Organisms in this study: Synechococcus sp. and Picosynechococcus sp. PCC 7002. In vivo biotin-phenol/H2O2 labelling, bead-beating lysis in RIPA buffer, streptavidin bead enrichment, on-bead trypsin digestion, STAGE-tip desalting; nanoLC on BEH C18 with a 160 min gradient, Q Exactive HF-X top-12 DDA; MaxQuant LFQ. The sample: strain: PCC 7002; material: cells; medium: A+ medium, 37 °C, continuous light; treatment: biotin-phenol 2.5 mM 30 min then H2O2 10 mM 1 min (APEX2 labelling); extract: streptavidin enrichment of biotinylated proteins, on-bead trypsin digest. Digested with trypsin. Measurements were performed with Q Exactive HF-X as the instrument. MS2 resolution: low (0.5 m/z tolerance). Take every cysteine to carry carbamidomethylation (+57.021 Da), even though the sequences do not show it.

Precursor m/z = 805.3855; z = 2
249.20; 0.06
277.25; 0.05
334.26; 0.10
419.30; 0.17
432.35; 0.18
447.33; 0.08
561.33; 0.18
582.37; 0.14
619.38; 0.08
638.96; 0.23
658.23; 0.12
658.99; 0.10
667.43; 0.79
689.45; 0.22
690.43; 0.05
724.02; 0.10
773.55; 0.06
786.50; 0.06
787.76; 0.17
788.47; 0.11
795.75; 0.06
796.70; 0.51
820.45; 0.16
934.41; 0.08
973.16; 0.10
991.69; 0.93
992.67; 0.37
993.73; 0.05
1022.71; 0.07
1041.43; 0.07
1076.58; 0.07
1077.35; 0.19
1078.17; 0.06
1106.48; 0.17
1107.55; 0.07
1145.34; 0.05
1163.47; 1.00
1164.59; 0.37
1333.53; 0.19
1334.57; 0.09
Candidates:
1) YLGIGDGNMQEGSLR (prob. 0.99)
Modifications: none | Formula: C67H108N20O24S | Precursor mass error: -0.1 ppm | Share of listed intensity explained: 85% | Bonds covered: 11 of 14
Annotated peaks: 432.35 = y4 | 561.33 = y5 | 689.45 = y6 | 820.45 = y7 | 934.41 = y8 | 991.69 = y9 | 1106.48 = y10 | 1163.47 = y11 | 582.37 = y11²⁺ | 638.96 = y12²⁺ | 1333.53 = y13 | 667.43 = y13²⁺ | 724.02 = y14²⁺ | 277.25 = b2 | 334.26 = b3 | 447.33 = b4 | 619.38 = b6 | 773.55 = b8-NH3 | 249.20 = a2 | 419.30 = a4 | 658.23 = b7-H2O or y13-H2O²⁺ | 796.70 = precursor-H2O²⁺ | 690.43 = y6 M+1 | 992.67 = y9 M+1 | 1107.55 = y10 M+1 | 1164.59 = y11 M+1 | 1334.57 = y13 M+1